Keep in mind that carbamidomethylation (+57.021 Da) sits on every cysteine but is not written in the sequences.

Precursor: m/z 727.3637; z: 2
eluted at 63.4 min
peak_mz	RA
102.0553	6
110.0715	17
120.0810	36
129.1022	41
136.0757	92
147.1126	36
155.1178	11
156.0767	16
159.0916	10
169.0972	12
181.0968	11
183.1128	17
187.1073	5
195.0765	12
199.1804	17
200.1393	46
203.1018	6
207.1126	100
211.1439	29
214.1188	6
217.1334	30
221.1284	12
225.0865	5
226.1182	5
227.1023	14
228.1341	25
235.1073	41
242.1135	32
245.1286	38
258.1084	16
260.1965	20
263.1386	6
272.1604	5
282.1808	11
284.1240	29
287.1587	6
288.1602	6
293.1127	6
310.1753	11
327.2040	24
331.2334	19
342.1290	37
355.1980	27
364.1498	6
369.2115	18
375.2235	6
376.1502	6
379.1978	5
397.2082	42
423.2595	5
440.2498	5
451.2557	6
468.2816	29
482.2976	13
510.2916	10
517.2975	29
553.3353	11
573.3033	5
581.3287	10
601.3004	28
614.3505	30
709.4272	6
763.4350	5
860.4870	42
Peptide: AYETEPFVGEAIK, 99%
Modified residues: none; Calculated monoisotopic mass: 1452.7137 Da; Mass error: -0.6 ppm; Explained intensity: 41%; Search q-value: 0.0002; Source protein: D-arabinose dehydrogenase [NAD(P)+] heavy chain (ARA1, P38115); Residues: 70-82; Organism: Saccharomyces cerevisiae; Measured neutral mass: 1452.713 Da
Assigned peaks: Imm-E (102.0553), Imm-F (120.0810), y1-18 (129.1022), Imm-Y (136.0757), y1 (147.1126), a2 (207.1126), b2 (235.1073), GEA internal (258.1084), y2 (260.1965), y3 (331.2334), b3 (364.1498), y5 (517.2975), PFVGEA internal (601.3004), y7 (763.4350), y8 (860.4870)

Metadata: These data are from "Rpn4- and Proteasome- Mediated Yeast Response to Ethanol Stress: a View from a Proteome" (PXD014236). Source species: Saccharomyces cerevisiae. Experimental condition: medium: YPD. The proteins underwent trypsin digestion. MS instrument: Q Exactive HF.